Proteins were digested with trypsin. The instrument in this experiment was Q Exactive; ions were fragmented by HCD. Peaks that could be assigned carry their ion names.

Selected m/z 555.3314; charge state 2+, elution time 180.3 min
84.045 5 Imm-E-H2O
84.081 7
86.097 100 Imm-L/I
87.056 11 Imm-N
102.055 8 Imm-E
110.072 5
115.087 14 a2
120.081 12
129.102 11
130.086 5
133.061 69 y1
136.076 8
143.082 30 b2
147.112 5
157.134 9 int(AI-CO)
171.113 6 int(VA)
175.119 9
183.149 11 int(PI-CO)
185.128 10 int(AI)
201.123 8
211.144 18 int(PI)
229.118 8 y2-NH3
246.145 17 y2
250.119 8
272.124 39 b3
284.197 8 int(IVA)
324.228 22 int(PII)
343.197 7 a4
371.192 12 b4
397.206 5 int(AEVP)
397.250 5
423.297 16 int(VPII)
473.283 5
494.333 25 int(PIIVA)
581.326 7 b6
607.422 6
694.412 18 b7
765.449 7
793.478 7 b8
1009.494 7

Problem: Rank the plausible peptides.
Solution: AAEVPIIVAIN - 99%